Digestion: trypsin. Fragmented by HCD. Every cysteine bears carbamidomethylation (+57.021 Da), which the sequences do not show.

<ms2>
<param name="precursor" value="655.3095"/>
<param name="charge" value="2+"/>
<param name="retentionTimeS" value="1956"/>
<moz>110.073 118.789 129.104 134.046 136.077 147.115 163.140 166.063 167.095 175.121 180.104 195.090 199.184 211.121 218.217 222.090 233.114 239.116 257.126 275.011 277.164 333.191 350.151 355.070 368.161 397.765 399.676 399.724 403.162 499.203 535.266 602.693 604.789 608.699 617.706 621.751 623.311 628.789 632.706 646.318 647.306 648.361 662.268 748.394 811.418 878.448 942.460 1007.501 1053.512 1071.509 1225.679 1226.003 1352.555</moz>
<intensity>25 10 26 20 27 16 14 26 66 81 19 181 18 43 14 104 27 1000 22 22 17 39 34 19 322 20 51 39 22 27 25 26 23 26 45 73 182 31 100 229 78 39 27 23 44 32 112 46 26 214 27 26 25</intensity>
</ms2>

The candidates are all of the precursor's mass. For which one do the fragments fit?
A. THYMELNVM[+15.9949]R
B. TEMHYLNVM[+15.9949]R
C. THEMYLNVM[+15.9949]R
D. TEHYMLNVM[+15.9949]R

THEMYLNVM[+15.9949]R, listed as C.

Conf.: firm, 99%
Peak identities: 110.073 [imm. H]; 136.077 [imm. Y]; 175.121 [y1]; 211.121 [a2]; 239.116 [b2]; 350.151 [b3-H2O]; 368.161 [b3]; 499.203 [b4]; 535.266 [y4]; 604.789 [y9^2]; 623.311 [precursor-CH4SO^2]; 648.361 [y5]; 662.268 [b5]; 811.418 [y6]; 942.460 [y7]; 1071.509 [y8]